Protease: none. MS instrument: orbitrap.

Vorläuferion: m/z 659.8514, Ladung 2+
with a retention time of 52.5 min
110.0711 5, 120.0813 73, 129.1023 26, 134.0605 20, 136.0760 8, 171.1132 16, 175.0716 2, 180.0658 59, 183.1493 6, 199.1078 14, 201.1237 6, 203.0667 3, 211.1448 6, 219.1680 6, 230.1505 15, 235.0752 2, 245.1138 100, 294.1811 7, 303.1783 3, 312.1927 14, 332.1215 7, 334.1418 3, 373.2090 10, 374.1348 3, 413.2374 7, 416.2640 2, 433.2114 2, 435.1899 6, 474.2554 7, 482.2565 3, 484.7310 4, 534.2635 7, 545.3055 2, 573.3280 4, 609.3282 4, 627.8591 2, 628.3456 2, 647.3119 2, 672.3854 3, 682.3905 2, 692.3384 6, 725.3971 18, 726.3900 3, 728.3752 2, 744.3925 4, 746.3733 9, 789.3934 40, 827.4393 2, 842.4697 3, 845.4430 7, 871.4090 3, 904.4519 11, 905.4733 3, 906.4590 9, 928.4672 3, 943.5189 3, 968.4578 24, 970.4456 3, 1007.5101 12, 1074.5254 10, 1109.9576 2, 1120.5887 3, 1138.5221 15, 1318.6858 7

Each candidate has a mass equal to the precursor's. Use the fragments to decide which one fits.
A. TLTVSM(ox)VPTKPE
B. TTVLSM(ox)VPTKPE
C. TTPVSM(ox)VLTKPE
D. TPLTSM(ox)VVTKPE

It's D: TPLTSM(ox)VVTKPE.

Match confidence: very high
Assigned peaks: 171.1132 -> a2, 199.1078 -> b2, 245.1138 -> y2, 294.1811 -> b3-H2O, 312.1927 -> b3, 334.1418 -> internal SM(ox)V, 373.2090 -> y3, 413.2374 -> b4, 433.2114 -> internal SM(ox)VV, 435.1899 -> internal TSM(ox)V, 474.2554 -> y4, 482.2565 -> b5-H2O, 573.3280 -> y5, 609.3282 -> y11 2+, 647.3119 -> b6, 672.3854 -> y6, 728.3752 -> b7-H2O, 746.3733 -> b7, 827.4393 -> b8-H2O, 845.4430 -> b8, 906.4590 -> y8, 928.4672 -> b9-H2O, 1007.5101 -> y9, 1120.5887 -> y10, 1318.6858 -> precursor